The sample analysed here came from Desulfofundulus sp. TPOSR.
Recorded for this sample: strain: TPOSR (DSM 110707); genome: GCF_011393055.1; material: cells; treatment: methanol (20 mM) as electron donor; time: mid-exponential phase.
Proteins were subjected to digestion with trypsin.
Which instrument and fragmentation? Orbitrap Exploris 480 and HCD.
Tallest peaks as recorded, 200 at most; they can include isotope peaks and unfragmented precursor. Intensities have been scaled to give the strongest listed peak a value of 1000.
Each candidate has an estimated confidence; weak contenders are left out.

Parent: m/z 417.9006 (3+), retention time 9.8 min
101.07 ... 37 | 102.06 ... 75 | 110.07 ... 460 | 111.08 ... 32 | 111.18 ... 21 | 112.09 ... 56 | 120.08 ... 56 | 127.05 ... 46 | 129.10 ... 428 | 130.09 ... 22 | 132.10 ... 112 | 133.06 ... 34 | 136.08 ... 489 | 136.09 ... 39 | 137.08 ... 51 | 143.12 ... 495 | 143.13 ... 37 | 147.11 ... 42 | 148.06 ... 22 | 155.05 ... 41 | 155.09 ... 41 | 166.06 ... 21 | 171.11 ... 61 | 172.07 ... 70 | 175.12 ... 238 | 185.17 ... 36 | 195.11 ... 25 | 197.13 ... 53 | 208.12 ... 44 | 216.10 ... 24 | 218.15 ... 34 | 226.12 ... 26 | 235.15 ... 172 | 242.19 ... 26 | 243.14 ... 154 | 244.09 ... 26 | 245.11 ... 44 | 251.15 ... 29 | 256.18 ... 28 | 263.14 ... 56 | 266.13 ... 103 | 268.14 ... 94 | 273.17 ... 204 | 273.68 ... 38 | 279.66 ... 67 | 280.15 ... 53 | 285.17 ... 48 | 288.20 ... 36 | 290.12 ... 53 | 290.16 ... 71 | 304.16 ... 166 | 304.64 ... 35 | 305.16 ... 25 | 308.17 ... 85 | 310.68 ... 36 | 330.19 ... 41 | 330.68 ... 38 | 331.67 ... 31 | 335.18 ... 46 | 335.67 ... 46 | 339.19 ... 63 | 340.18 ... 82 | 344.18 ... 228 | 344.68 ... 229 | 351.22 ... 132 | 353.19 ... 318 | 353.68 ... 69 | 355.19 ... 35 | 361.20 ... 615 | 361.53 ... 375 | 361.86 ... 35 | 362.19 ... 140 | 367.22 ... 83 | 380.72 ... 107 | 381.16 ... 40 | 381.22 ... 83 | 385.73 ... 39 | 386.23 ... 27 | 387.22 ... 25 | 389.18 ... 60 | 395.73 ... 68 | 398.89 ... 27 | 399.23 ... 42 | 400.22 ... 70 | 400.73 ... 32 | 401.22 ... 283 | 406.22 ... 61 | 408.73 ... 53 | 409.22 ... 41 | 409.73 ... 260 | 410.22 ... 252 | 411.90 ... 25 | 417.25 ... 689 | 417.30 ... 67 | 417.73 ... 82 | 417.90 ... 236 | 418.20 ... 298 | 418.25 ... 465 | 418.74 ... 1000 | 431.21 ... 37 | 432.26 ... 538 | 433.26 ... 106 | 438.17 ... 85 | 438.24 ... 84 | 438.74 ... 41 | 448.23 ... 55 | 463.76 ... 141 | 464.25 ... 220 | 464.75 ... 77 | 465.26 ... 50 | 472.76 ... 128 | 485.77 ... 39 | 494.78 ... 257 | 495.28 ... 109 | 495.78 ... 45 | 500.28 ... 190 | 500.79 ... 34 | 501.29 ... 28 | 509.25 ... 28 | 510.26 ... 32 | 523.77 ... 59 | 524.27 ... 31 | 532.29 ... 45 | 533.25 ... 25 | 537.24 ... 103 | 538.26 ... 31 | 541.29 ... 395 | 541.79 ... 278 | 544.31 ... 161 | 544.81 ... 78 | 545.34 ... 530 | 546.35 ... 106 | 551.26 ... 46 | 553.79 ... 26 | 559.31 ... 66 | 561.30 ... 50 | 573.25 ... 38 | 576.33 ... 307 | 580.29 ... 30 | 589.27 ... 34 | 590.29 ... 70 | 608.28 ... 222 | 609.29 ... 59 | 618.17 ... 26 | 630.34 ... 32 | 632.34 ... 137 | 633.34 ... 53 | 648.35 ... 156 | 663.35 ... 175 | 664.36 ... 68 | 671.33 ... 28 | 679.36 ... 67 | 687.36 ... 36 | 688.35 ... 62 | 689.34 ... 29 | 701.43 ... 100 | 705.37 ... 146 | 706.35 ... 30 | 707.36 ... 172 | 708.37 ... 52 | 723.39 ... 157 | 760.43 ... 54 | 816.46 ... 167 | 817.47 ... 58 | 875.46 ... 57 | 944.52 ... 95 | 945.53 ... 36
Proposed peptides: {"GIHQDGVLKER": "99%"}
Modified residues: none
Elemental formula: C53H90N18O17
Calculated monoisotopic mass: 1250.6731 Da
Matched intensity: 39%
Backbone bonds with an ion: 9 of 10
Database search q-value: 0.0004
Cleavage: one end was not made by the enzyme
Residues whose order the peaks leave open: G1-I2
Fragment matches:
175.12,y(1)
304.16,y(2)
432.26,y(3)
545.34,y(4)
273.17,y(4)(2+)
701.43,y(6)
351.22,y(6)(2+)
816.46,y(7)
944.52,y(8)
472.76,y(8)(2+)
541.29,y(9)(2+)
361.20,y(9)(3+)
171.11,b(2)
308.17,b(3)
551.26,b(5)
608.28,b(6)
304.64,b(6)(2+)
707.36,b(7)
208.12,y(3)-NH3(2+)
400.22,y(7)-NH3(2+)
463.76,y(8)-H2O(2+)
464.25,y(8)-NH3(2+)
532.29,y(9)-H2O(2+)
290.16,b(3)-H2O
533.25,b(5)-H2O
689.34,b(7)-H2O
143.12,a(2)
580.29,a(6)
679.36,a(7)
411.90,prec-H2O(3+)
417.90,prec(3+)
438.17,int HQDG
101.07,imm(Q)
102.06,imm(E)
110.07,imm(H)
112.09,imm(R-NH3)
111.08,imm(H) isotope
273.68,y(4)(2+) isotope
361.53,y(9)(3+) isotope
433.26,y(3) isotope
464.75,y(8)-NH3(2+) isotope
541.79,y(9)(2+) isotope
546.35,y(4) isotope
609.29,b(6) isotope
708.37,b(7) isotope
817.47,y(7) isotope
945.53,y(8) isotope